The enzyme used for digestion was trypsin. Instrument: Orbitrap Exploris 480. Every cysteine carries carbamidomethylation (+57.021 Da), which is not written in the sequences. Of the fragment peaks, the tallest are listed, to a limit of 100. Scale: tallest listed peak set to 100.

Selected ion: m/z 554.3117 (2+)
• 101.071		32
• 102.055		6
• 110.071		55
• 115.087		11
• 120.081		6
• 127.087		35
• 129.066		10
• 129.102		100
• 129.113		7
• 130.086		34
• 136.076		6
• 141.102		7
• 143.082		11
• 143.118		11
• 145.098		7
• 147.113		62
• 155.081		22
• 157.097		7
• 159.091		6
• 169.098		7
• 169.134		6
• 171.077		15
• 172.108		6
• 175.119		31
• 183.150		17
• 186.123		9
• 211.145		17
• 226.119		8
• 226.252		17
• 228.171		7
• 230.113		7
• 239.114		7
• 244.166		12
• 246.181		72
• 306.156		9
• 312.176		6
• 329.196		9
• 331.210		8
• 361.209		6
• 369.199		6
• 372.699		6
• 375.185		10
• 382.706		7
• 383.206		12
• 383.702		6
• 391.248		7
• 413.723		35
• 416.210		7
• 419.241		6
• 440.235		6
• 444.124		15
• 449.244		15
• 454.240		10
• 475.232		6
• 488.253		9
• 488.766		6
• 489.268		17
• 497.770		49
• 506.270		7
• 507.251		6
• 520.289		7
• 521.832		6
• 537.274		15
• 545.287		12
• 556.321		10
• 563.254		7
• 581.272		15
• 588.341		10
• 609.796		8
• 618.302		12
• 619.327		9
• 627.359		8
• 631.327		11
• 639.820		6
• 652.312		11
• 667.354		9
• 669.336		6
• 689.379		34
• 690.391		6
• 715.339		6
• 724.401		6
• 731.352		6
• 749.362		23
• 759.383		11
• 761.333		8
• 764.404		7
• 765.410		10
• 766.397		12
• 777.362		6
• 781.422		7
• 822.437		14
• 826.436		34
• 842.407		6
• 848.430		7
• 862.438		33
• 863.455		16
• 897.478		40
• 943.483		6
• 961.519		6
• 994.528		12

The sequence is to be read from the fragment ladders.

With m/z 554.3117 and charge 2+, the precursor has a neutral mass of 1106.609 Da.

y series (read from the C-terminus; start 19.018, water plus a proton):
y1 147.113: +128.095 = K
y2 246.181: +99.068 = V
y3 361.209: +115.028 = D
y4 489.268: +128.059 = Q
y5 588.341: +99.073 = V
y6 689.379: +101.038 = T
y7 826.436: +137.057 = H
y8 897.478: +71.042 = A
y9 994.528: +97.050 = P
Subtracting the last y ion from MH+: 113.09 = L/I

b series, read from the N-terminus, starting from a proton (1.007):
b2 211.145: +210.138 = a gap (could be L/I + P, in either order)
b4 419.241: +208.096 = a gap (could be A + H, in either order)
b5 520.289: +101.048 = T
b ion 862.438: +342.149 = a gap that this step does not resolve
b ion 961.519: +99.081 = V
Final b -> MH+ less water: 128.09 = K

The spectrum is assigned to LPAHTVQDVK, calculated mass 1106.608 Da. Note that the steps do not separate L from I.

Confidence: 0.99
Annotation: [(147.113, "y1"), (246.181, "y2"), (361.209, "y3"), (489.268, "y4"), (588.341, "y5"), (689.379, "y6"), (826.436, "y7"), (413.723, "y7²⁺"), (897.478, "y8"), (449.244, "y8²⁺"), (994.528, "y9"), (497.770, "y9²⁺"), (211.145, "b2"), (419.241, "b4"), (520.289, "b5"), (862.438, "b8"), (961.519, "b9"), (129.102, "y1-H2O"), (130.086, "y1-NH3"), (228.171, "y2-H2O"), (440.235, "y8-H2O²⁺"), (488.766, "y9-H2O²⁺"), (943.483, "b9-H2O"), (183.150, "a2"), (391.248, "a4"), (141.102, "internal-PA-CO"), (169.098, "internal-PA"), (239.114, "internal-HT"), (306.156, "internal-PAH"), (506.270, "internal-PAHTV"), (101.071, "immonium Q"), (110.071, "immonium H")]